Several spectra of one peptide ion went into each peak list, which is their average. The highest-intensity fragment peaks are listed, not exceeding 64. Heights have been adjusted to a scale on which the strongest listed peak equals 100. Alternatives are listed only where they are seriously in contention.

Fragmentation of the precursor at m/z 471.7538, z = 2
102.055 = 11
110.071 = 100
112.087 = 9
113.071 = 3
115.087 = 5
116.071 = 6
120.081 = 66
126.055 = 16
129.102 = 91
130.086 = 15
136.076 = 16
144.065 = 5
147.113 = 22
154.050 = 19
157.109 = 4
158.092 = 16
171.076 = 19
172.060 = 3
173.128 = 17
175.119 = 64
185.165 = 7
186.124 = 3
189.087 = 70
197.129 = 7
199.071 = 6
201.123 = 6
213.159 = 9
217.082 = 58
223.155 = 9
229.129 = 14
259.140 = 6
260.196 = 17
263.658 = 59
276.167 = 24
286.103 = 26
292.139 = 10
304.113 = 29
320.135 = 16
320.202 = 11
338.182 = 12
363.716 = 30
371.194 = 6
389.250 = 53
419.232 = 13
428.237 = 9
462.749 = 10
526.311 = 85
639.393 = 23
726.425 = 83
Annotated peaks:
* 175.119 = y1 +R
* 276.167 = y2 +T
* 389.250 = y3 +L
* 526.311 = y4 +H
* 263.658 = y4²⁺
* 639.393 = y5 +L
* 320.202 = y5²⁺
* 726.425 = y6 +S
* 363.716 = y6²⁺
* 428.237 = y7²⁺ +E
* 217.082 = b2 +SE
* 304.113 = b3 +S
* 157.109 = y1-H2O
* 158.092 = y1-NH3
* 259.140 = y2-NH3
* 419.232 = y7-H2O²⁺
* 199.071 = b2-H2O
* 286.103 = b3-H2O
* 189.087 = a2
* 462.749 = precursor-H2O²⁺
* 173.128 = internal SL-CO
* 201.123 = internal SL
* 338.182 = internal SLH
* 102.055 = imm(E)
* 110.071 = imm(H)
* 112.087 = imm(R-NH3)
Interpretation: SESLHLTR
Chance of being right: 0.99
Modified residues: none; Molecular formula: C39H67N13O14; Share of listed intensity explained: 68%; Taxon: Escherichia coli; Order not shown by the fragments: none

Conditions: Sample from Escherichia coli. For these spectra the fragmentation method was HCD.